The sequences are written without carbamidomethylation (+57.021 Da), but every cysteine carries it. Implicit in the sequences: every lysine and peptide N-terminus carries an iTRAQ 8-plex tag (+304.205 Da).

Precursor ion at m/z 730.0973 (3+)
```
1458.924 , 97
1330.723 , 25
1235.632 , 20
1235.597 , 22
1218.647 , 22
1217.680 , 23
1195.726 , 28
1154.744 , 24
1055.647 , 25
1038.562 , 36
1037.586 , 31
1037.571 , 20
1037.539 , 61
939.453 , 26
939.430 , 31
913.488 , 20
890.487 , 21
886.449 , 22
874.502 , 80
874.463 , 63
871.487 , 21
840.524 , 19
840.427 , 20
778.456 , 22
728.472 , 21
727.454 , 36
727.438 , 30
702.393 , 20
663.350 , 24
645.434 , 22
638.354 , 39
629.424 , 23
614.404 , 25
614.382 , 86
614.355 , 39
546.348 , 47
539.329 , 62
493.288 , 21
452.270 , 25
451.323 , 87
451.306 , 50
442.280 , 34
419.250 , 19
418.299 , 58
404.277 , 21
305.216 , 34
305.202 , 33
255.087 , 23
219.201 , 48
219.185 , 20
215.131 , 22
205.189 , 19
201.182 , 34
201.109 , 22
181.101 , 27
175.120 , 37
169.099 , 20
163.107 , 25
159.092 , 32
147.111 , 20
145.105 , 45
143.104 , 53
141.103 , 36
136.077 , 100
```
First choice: LQVNDYPTLLLYK [99%]
Calculated monoisotopic mass: 2187.2765 Da; Precursor error: -2.9 ppm; Explained intensity: 28%; Bond coverage: 8 of 12; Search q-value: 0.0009; Source protein: protein disulfide-isomerase (Ahy_A07g037335, A0A444Y916); Location: 491-503; Organism: Arachis hypogaea; Order taken from the database: N4-D5, P7-L10
Explained peaks: immonium Y (136.077), tag ion (305.216), b1 (418.299), y1 (451.323), b2 (546.348), y2 (614.382), b3 (645.434), y3 (727.454), b5 (874.502), b6 (1037.571), b8-NH3 (1218.647), b9-H2O (1330.723)

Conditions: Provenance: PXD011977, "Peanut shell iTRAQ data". The biological material was derived from Arachis hypogaea. Conditions of this sample: run type: fraction series; material: shell; extract: high-pH reversed-phase peptide fraction; itraq channels: mixed treatment conditions. For digestion, trypsin was used. Recorded on TripleTOF 5600.